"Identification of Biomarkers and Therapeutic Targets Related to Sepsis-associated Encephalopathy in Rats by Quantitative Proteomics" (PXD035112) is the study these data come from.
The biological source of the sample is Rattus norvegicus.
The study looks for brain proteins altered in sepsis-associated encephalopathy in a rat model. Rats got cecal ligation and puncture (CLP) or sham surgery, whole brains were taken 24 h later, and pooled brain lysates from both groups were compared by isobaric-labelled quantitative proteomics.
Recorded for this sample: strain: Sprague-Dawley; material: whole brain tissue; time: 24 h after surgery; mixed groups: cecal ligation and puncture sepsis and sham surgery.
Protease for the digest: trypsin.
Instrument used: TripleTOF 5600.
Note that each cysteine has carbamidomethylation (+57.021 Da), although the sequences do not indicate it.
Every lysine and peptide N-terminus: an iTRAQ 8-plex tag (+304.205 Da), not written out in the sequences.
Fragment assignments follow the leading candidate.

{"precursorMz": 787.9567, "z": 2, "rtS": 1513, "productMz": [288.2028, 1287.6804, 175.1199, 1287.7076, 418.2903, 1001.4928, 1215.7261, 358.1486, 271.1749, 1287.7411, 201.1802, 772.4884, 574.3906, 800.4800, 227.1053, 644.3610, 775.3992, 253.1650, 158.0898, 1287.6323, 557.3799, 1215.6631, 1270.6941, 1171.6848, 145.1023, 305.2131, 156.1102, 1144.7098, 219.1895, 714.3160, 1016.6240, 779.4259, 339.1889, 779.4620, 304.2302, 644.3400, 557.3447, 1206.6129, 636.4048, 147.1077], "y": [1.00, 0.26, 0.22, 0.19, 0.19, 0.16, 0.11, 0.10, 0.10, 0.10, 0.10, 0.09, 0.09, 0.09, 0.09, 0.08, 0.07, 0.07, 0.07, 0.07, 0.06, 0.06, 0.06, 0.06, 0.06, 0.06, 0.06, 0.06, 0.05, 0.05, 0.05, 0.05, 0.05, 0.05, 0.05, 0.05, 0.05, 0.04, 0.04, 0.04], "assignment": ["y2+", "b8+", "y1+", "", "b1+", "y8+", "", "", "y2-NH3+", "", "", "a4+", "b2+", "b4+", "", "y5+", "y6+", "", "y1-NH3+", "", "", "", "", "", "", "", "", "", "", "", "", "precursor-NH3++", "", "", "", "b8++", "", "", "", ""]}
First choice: LRPEMLQDLR
P(correct): 99%
Also possible: none
Modifications: only the fixed ones | Chemical formula: C61[13C]7H119N20[15N]O19S | Monoisotopic mass: 1573.8917 Da | Precursor error: +4.5 ppm | Explained intensity: 58% | Bond coverage: 6 of 9 | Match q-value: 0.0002